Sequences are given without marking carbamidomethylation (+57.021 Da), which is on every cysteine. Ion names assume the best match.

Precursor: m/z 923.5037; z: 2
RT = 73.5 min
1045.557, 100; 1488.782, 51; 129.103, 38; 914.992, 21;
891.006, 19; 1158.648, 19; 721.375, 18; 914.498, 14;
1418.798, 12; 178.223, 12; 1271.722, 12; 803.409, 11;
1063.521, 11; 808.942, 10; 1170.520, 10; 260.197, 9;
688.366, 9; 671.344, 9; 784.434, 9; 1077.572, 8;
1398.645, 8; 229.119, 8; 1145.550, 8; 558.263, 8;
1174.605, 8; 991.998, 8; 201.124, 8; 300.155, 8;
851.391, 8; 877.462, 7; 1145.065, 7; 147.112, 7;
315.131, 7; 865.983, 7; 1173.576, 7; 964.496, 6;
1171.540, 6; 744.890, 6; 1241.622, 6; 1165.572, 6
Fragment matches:
y10	1045.557
p-NH3++	914.992
y11	1158.648
y6	721.375
p-H2O++	914.498
y13	1418.798
y12	1271.722
y7-NH3	803.409
b6	688.366
b6-NH3	671.344
b7-NH3	784.434
b5-NH3	558.263
int GEI	300.155
y8	877.462
b3	315.131
Possible identities:
1) QGEIFLLPAGVPHSPQR (90%)
Mods: none | Monoisotopic mass: 1844.9897 Da | Share of listed intensity explained: 48% | Bonds covered: 7 of 16 | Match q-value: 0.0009 | Neutral mass: 1844.993 Da | Stretches of unproven order: Q1-E3, P8-A9, G10-V11, P12-R17

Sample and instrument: Digest: trypsin. How were the spectra acquired? On Orbitrap Fusion Lumos, using HCD.